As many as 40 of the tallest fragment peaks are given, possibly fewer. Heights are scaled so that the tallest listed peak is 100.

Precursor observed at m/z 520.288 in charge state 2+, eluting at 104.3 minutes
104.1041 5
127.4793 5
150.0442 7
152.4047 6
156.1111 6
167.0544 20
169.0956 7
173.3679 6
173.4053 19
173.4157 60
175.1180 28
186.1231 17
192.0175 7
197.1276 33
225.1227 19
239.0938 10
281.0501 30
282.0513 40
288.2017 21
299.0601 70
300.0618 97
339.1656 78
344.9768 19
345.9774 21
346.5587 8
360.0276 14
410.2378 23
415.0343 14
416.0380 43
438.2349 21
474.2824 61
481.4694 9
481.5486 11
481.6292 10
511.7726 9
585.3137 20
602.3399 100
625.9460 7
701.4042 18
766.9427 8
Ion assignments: 175.1180 -> y1 +R, 288.2017 -> y2 +L, 474.2824 -> y3 +W, 602.3399 -> y4 +Q, 701.4042 -> y5 +V, 225.1227 -> b2 +(-17.03)-QL, 339.1656 -> b3 +N, 438.2349 -> b4 +V, 585.3137 -> y4-NH3, 197.1276 -> a2, 410.2378 -> a4, 511.7726 -> prec-NH3(2+)
Top hit: (-17.03)-QLNVQWLR
ID confidence: 99%
Mods: cyclisation to pyroglutamate on the N-terminus | Calculated mass: 1038.5611 Da | Bond coverage: 6 of 7 | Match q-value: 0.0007 | Measured neutral mass: 1038.561 Da

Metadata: Derived from Mus musculus. Experimental condition: genotype: Rab27a/b double heterozygous; time: 3 months of age. Protein digestion was performed with trypsin. Measured on Orbitrap Fusion.